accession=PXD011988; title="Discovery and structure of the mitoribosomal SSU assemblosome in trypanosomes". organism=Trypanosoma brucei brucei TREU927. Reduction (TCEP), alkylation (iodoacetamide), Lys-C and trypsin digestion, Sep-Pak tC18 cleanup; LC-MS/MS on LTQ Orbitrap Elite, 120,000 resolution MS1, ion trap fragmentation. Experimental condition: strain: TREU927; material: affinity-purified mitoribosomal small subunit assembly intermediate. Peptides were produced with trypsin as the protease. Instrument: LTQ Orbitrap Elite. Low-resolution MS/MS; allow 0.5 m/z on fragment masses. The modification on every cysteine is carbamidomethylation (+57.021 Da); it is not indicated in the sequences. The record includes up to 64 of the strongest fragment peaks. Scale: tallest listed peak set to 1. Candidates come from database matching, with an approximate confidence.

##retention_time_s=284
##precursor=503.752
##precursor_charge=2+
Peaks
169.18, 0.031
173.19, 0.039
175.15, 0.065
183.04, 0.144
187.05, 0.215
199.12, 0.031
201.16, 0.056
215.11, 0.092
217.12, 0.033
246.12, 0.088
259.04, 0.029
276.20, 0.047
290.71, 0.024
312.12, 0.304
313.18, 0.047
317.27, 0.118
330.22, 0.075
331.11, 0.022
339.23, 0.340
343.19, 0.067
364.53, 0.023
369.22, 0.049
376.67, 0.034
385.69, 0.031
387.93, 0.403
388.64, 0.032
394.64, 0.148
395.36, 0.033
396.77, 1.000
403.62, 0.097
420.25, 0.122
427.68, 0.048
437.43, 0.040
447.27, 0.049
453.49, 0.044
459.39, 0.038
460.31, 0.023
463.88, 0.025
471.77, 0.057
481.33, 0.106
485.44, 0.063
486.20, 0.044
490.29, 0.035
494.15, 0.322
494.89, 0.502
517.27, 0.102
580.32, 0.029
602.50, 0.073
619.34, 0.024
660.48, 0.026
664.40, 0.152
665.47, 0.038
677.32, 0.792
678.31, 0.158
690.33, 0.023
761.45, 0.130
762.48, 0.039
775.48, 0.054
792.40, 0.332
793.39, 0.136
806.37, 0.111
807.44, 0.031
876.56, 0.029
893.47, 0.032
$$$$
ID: TIQM[Oxidation]EAAAR
Confidence in the match: 99%
Calculated monoisotopic mass: 1005.4913 Da
Intensity explained: 47%
Backbone bonds with an ion: 7 of 8
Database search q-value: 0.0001
Organism: Trypanosoma brucei
Neutral mass: 1005.489 Da
Residues whose order the peaks leave open: T1-I2
Fragment assignments:
396.77,y(7)^2+
494.89,precursor-H2O^2+
387.93,y(4) or y(7)-H2O^2+
792.40,y(7)
187.05,a(2)
664.40,y(6)
793.39,y(7) isotope
761.45,b(7)
317.27,y(3)
517.27,y(5)
215.11,b(2)
246.12,y(2)
343.19,b(3)
175.15,y(1)
762.48,b(7) isotope
665.47,y(6) isotope
490.29,b(4)
619.34,b(5)
690.33,b(6)